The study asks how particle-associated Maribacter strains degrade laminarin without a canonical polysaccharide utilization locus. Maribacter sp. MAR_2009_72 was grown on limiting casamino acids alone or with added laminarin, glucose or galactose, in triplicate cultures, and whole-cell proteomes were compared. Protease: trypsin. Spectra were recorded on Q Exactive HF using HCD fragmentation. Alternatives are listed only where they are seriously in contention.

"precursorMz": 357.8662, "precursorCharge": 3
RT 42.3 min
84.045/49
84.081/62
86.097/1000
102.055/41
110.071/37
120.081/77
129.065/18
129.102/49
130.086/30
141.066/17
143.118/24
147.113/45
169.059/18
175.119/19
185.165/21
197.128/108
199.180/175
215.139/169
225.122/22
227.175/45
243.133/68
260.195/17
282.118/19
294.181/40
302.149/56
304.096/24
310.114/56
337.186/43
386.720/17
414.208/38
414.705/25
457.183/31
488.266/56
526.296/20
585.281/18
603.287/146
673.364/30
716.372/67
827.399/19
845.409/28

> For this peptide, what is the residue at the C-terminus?
That is lysine (K).

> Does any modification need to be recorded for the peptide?
None to report.

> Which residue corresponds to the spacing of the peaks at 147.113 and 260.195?
Observed difference: 113.082. Matching residue: leucine or isoleucine (L/I). Residue mass: 113.084.

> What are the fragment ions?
{"y1+ +K": 147.11, "y2+ +L": 260.20, "y4+ +EH": 526.30, "y5+ +F": 673.36, "y5++": 337.19, "y6++ +V": 386.72, "y1-H2O+": 129.10, "y1-NH3+": 130.09, "b2-H2O+": 169.06, "a1+": 102.06, "Imm-E-H2O": 84.05, "Imm-K-NH3": 84.08, "Imm-L/I": 86.10, "Imm-H": 110.07, "Imm-F": 120.08}

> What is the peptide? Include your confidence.
EGLVFEHLK
Certainty: confident, 99%
Also possible: none in contention

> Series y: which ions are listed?
y1, y2, y4, y5 and y6.